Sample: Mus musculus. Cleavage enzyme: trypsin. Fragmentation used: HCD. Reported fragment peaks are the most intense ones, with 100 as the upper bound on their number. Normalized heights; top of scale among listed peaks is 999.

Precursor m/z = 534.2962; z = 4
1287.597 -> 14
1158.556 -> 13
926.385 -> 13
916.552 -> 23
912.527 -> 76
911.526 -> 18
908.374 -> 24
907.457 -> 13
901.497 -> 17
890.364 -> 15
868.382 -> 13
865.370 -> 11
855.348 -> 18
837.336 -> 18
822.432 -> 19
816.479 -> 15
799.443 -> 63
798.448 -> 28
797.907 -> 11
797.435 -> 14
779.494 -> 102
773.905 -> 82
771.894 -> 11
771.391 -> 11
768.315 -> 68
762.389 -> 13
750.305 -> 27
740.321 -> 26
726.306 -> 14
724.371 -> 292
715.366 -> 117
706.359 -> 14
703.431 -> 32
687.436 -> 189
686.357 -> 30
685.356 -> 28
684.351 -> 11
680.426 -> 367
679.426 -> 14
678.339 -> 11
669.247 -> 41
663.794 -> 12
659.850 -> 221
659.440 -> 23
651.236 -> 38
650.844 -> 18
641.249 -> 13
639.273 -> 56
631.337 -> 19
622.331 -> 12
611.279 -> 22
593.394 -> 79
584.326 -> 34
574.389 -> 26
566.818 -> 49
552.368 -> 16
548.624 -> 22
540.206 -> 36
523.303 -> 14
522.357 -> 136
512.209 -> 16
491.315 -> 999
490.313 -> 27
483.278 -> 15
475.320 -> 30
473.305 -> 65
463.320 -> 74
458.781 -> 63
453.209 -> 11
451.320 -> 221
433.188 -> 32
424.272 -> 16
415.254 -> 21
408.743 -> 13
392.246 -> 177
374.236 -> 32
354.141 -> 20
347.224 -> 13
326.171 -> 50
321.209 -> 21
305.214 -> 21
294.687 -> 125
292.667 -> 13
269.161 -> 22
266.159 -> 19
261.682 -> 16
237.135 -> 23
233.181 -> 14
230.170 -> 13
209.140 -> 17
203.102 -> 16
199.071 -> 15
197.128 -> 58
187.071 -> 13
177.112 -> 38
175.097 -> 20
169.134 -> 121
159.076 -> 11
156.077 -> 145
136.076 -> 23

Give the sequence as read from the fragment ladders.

Precursor (4+) at m/z 534.2962: neutral mass 2133.156 Da.

y series read C-terminus first; origin at water plus a proton (19.018):
y1 451.320: +432.302 = K(+304.21)
y2 522.357: +71.037 = A
y3 593.394: +71.037 = A
y4 680.426: +87.032 = S
y5 779.494: +99.068 = V
y6 916.552: +137.058 = H
Step from the last y ion to MH+: 1217.61 = an unresolved gap

b fragments, read from the N-terminus, starting with one proton (1.007):
b1 392.246: +391.239 = S with the terminal +304.21
b2 491.315: +99.069 = V
b4 687.436: +196.121 = possibly P + V
b5 816.479: +129.043 = E

From b 816.479, y 916.552 and the neutral mass: 402.14 = an unresolved gap

From these steps alone: [TMTpro]-SV[196.121 Da]E[402.14 Da]HVSAAK[TMTpro].

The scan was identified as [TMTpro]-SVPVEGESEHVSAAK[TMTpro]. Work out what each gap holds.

PV weighs 196.121, for the gap of 196.121.
GESE weighs 402.139, for the gap of 402.14.
Peptide mass: 2133.156 Da (calculated).

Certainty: confident, 99%
Ion assignments: 159.076 (internal SA); 169.134 (internal VP-CO); 187.071 (internal EG); 197.128 (internal VP); 209.140 (internal HV-CO); 237.135 (internal HV); 261.682 (y2(2+)); 305.214 (cleaved tag); 326.171 (internal PVE); 354.141 (internal SEH); 392.246 (b1); 451.320 (y1); 453.209 (internal SEHV); 458.781 (y6(2+)); 463.320 (a2); 473.305 (b2-H2O); 491.315 (b2); 522.357 (y2); 523.303 (y7(2+)); 548.624 (y13(3+)); 566.818 (y8(2+)); 593.394 (y3); 622.331 (y9-H2O(2+)); 631.337 (y9(2+)); 650.844 (y10-H2O(2+)); 659.440 (a4); 659.850 (y10(2+)); 678.339 (b10(2+)); 680.426 (y4); 687.436 (b4); 715.366 (y11-H2O(2+)); 724.371 (y11(2+)); 762.389 (b12-H2O(2+)); 771.391 (b12(2+)); 771.894 (b12(2+) M+1); 773.905 (y12(2+)); 779.494 (y5); 797.907 (b13-H2O(2+)); 816.479 (b5); 822.432 (y13(2+)); 916.552 (y6)